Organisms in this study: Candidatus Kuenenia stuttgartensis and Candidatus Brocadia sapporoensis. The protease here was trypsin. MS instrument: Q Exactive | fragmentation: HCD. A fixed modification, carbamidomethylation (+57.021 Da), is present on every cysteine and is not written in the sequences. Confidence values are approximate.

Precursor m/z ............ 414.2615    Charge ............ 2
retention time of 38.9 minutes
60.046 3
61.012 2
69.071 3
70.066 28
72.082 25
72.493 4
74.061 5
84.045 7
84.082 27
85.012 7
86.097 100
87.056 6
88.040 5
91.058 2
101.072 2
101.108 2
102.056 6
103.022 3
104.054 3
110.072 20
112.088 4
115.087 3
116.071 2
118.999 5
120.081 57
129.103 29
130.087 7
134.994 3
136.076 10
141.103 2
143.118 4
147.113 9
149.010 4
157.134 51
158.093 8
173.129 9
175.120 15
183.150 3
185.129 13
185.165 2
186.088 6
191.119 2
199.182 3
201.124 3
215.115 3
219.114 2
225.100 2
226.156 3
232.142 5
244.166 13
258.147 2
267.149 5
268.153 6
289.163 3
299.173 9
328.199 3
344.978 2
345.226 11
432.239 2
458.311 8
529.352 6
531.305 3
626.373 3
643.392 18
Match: AINAILGR, 0.99
Mods: none | Calculated monoisotopic mass: 826.5025 Da | Mass error: +7.2 ppm | Share of listed intensity explained: 43% | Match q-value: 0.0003 | Protein match: Putative mitochondrial processing peptidase (KsCSTR_31440, Q1Q4Y9) | Position in protein: 833-840 | Taxon: Kuenenia stuttgartiensis | Neutral mass: 826.508 Da | Order not fixed by the main ion series: A1-I2
Explained peaks:
- 86.097: L/I immonium
- 157.134: a(2)+
- 643.392: y(6)+
- 175.120: y(1)+
- 185.129: b(2)+
- 345.226: y(3)+
- 299.173: b(3)+
- 158.093: y(1)-NH3+
- 458.311: y(4)+
- 186.088: internal NA
- 529.352: y(5)+
- 87.056: N immonium
- 232.142: y(2)+
- 112.088: R-NH3 immonium
- 328.199: y(3)-NH3+
- 215.115: y(2)-NH3+